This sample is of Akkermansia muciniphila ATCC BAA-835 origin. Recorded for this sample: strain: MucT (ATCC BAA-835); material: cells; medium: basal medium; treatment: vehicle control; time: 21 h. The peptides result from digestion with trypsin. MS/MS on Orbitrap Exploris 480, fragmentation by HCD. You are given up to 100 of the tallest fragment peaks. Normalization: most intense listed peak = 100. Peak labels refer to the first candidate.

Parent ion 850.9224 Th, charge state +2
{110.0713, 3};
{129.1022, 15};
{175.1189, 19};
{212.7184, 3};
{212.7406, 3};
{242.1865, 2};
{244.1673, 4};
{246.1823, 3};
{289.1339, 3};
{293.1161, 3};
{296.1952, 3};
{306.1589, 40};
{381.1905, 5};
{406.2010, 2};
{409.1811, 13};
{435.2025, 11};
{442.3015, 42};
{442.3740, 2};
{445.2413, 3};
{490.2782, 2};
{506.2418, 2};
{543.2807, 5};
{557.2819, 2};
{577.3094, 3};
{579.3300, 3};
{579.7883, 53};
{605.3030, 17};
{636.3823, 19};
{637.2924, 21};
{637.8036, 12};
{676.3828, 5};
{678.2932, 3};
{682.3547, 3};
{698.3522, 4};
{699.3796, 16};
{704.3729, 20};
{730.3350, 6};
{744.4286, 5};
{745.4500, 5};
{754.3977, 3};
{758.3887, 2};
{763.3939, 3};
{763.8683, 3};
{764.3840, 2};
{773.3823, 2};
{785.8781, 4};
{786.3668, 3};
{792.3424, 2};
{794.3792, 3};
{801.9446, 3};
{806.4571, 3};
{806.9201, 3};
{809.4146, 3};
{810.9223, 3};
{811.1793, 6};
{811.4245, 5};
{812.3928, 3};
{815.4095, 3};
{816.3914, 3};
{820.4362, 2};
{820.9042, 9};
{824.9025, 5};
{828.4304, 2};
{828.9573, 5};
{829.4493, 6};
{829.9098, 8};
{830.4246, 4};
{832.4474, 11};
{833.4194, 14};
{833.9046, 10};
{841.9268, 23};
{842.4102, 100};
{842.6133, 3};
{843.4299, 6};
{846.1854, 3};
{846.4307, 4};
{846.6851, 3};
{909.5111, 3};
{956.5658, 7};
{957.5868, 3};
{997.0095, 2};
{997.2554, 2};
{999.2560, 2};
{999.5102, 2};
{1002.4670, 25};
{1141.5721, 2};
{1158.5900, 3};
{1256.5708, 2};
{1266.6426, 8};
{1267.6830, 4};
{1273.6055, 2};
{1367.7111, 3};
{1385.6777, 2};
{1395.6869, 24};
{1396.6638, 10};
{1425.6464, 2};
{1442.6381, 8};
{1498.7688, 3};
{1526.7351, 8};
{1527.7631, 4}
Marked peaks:
* 175.1189 = y1 +R
* 306.1589 = y2 +M
* 435.2025 = y3 +E
* 678.2932 = y5 +NE
* 792.3424 = y6 +N
* 1002.4670 = y8 +PI
* 1158.5900 = y9 +R
* 579.7883 = y9++
* 1273.6055 = y10 +D
* 637.2924 = y10++
* 730.3350 = y12++ +GE
* 794.3792 = y13++ +K
* 242.1865 = b2 +LK
* 543.2807 = b5 +GED
* 699.3796 = b6 +R
* 909.5111 = b8 +PI
* 1266.6426 = b11 +NNE
* 1395.6869 = b12 +E
* 698.3522 = b12++
* 1526.7351 = b13 +M
* 763.8683 = b13++
* 289.1339 = y2-NH3
* 1256.5708 = y10-NH3
* 1442.6381 = y12-NH3
* 785.8781 = y13-NH3++
* 682.3547 = b6-NH3
* 841.9268 = precursor-H2O++
* 842.4102 = precursor-NH3++
Best hit: LKGEDRPINNEEMR
Confidence: 99%
Modified residues: none | Formula: C69H117N23O25S | Monoisotopic mass: 1699.8312 Da | Precursor mass error: -0.5 ppm | Cleavages seen: 10 of 13 | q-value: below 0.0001 | Protein match: Bifunctional protein HldE (hldE, B2UNE1) | Position in protein: 404-417 | Precursor neutral mass: 1699.830 Da | Stretches of unproven order: G3-E4, P7-I8, N10-E11